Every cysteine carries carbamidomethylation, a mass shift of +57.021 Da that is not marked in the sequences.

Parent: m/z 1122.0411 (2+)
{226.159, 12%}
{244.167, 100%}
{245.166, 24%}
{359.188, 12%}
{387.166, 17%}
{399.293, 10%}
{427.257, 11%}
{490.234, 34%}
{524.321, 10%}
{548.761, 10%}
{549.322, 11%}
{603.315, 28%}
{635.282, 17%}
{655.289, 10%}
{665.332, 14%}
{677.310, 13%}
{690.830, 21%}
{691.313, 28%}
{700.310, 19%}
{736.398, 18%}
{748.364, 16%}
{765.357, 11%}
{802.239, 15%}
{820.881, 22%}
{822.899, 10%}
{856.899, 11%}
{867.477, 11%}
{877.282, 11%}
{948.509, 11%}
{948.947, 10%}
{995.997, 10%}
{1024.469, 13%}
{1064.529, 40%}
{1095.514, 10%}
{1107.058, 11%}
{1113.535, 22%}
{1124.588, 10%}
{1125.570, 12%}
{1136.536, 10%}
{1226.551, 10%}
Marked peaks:
- 244.167: y2
- 359.188: y3
- 387.166: b3
- 427.257: int(ALEL)
- 490.234: y4
- 603.315: y5
- 635.282: b5
- 655.289: b11-H2O++
- 690.830: b12-H2O++
- 691.313: b12-NH3++
- 748.364: b6
- 820.881: b14++
- 1024.469: b8
- 1064.529: y18++
- 1095.514: b9
- 1113.535: parent-NH3++
- 1226.551: b10
Proposed peptides: {"DRDFTLFEAMTALELMDPK": 0.99}
Elemental formula: C99H155N23O32S2
Calculated mass: 2242.0650 Da
Intensity explained: 59%
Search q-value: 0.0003
Precursor neutral mass: 2242.068 Da
Order taken from the database: R2-D3, F4-T5, F7-E8, T11-E14, P18-K19

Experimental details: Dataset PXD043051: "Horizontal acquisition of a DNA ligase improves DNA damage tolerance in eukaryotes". The analysed material came from Adineta vaga. Experimental condition: material: whole animal soluble protein extract. The peptides result from digestion with trypsin. Acquisition instrument: timsTOF Pro.